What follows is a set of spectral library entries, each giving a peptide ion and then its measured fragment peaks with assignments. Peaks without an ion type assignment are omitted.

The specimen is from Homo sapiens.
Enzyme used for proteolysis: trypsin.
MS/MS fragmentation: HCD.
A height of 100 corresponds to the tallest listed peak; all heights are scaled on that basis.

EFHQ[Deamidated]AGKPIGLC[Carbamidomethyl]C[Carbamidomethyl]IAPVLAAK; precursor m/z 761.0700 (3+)
218.149; 26% (y2)
249.123; 17% (a2)
267.109; 16% (int HQ[Deamidated])
289.186; 28% (y3)
310.212; 15% (int PVL)
396.166; 28% (b3-18)
414.175; 43% (b3)
525.208; 24% (b4-18)
543.218; 29% (b4)
598.392; 50% (y6)
669.030; 100% (y19(3+))
669.433; 52% (y7)
670.324; 17% (b12(2+))
741.909; 25% (y14(2+))
750.349; 21% (b13(2+))
755.060; 96% (precursor-18(3+))
771.381; 20% (a7)
782.510; 33% (y8)
799.374; 20% (b7)
834.468; 27% (y16(2+))
842.403; 25% (b15(2+))
869.988; 52% (y17(2+))
934.511; 57% (y18(2+))
940.465; 20% (b17(2+))
942.553; 41% (y9)
1032.506; 19% (b19(2+))
1102.572; 41% (y10)
1272.681; 31% (y12)
1482.794; 19% (y14)
ID confidence: 0.99

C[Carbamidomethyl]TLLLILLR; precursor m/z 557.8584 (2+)
187.144; 4% (int TL-28)
199.180; 9% (int LL-28)
215.139; 2% (int TL)
227.176; 8% (int LL)
234.091; 24% (a2)
244.075; 29% (b2-18)
262.085; 31% (b2)
271.176; 4% (y2-17)
288.202; 8% (y2)
328.225; 2% (int TLL)
340.259; 5% (int LLL)
347.175; 4% (a3)
357.159; 36% (b3-18)
375.170; 33% (b3)
384.257; 2% (y3-17)
401.288; 21% (y3)
453.341; 4% (int LLLI)
460.259; 4% (a4)
488.254; 9% (b4)
514.372; 45% (y4)
548.851; 9% (precursor-18(2+))
573.345; 1% (a5)
583.325; 1% (b5-18)
601.336; 4% (b5)
627.455; 100% (y5)
696.417; 2% (b6-18)
740.539; 92% (y6)
853.622; 100% (y7)
954.672; 17% (y8)
ID confidence: 0.99

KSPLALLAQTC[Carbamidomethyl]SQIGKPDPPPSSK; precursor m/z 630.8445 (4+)
183.149; 3% (int PL-28)
186.124; 4% (int GK)
200.103; 3% (int AQ)
211.144; 3% (int PL)
216.098; 3% (int SQ)
282.181; 5% (int PLA)
362.241; 3% (b7(2+))
369.214; 3% (int SPLA)
395.265; 8% (int PLAL)
397.761; 3% (b8(2+))
412.711; 4% (y8(2+))
418.228; 6% (y4)
497.312; 8% (b5)
505.269; 3% (y10(2+))
508.352; 4% (int PLALL)
515.281; 7% (y5)
561.814; 4% (y11(2+))
592.385; 4% (b6-18)
610.392; 31% (b6)
612.335; 100% (y6)
626.588; 2% (precursor-17(4+))
669.356; 8% (y13(2+))
723.477; 20% (b7)
749.371; 7% (y14(2+))
794.514; 7% (b8)
799.897; 8% (y15(2+))
800.397; 10% (y15(2+)+i)
854.920; 2% (y16-18(2+))
855.410; 5% (y16-17(2+))
899.440; 5% (y17(2+))
922.573; 4% (b9)
1009.531; 6% (y10)
ID confidence: 0.99